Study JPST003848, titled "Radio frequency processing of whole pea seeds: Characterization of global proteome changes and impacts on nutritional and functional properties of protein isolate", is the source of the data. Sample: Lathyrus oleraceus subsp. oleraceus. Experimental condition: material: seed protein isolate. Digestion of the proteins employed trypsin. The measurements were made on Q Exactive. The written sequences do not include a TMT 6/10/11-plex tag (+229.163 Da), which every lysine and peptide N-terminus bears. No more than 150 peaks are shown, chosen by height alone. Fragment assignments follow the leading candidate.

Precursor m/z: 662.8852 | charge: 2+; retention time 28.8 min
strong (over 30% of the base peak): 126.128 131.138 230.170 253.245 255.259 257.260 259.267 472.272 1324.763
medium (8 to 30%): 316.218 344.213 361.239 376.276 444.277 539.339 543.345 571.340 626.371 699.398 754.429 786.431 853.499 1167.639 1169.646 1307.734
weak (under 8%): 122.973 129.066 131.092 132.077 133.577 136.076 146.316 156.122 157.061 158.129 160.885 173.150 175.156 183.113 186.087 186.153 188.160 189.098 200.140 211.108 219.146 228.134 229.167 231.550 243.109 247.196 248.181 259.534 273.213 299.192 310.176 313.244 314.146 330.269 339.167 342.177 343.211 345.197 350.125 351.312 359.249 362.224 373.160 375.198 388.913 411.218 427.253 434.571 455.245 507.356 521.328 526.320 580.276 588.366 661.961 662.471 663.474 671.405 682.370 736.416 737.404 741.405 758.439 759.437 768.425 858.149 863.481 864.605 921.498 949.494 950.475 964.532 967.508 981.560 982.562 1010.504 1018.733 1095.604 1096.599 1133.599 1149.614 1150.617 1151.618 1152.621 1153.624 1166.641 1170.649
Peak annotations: 230.170 tag ion; 1324.763 parent; 472.272 b2; 131.138 reporter ion; 126.128 reporter ion; 344.213 b1; 626.371 y3; 571.340 b3; 699.398 b4; 376.276 y1; 754.429 y4; 444.277 a2; 539.339 y2; 543.345 a3; 786.431 b5; 853.499 y5; 316.218 a1; 737.404 y4-17; 758.439 a5; 671.405 a4; 981.560 y6; 921.498 a6; 682.370 b4-17; 949.494 b6; 964.532 y6-17; 736.416 y4-18; 136.076 imm. Y; 768.425 b5-18; 521.328 y2-18; 359.249 y1-17; 455.245 b2-17; 427.253 y5^2; 982.562 y6 isotope; 759.437 a5 isotope
Ranking:
1. NQVQSYK (prob. 0.99)
Modified residues: only the fixed ones; Formula: C53[13C]8H99N13[15N]2O17; Monoisotopic mass: 1323.7552 Da; Explained intensity: 46%; Neutral mass: 1323.756 Da